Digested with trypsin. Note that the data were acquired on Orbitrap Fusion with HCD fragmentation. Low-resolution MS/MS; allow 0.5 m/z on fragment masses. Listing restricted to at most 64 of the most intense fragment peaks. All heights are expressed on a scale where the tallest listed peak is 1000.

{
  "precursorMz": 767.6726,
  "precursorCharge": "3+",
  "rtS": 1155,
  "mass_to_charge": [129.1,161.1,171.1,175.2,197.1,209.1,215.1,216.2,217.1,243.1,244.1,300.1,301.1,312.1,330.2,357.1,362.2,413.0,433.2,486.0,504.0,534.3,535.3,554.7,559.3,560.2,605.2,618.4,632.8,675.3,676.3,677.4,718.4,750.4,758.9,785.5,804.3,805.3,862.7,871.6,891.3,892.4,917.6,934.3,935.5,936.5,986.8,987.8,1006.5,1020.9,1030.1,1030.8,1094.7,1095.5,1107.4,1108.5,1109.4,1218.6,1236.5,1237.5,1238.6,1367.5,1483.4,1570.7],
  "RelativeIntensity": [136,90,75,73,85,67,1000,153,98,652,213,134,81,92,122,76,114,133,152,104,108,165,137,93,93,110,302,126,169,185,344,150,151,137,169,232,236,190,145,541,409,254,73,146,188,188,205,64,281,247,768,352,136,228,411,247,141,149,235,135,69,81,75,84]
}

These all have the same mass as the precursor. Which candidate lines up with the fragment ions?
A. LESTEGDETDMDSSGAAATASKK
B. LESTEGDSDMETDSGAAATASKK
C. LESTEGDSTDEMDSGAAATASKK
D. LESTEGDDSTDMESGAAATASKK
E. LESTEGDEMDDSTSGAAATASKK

Result: B, LESTEGDSDMETDSGAAATASKK.

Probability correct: 0.99
Peak identities:
215.1: a2+
243.1: b2+
312.1: b3-H2O+
362.2: y3+
413.0: y13+++ or b4-H2O+
433.2: y4+
504.0: y11++
534.3: y5+
554.7: y12++
560.2: b5+
605.2: y6+
675.3: y14-H2O++
676.3: y7+
677.4: y7+ M+1
785.5: y16++
804.3: y9+
871.6: y18++
891.3: y10+
892.4: y10+ M+1
934.3: b9+
986.8: y20++
1006.5: y11+
1020.9: y21-H2O++
1030.1: y21++
1094.7: y22++
1107.4: y12+
1108.5: y12+ M+1
1236.5: y13+
1237.5: y13+ M+1
1367.5: y14+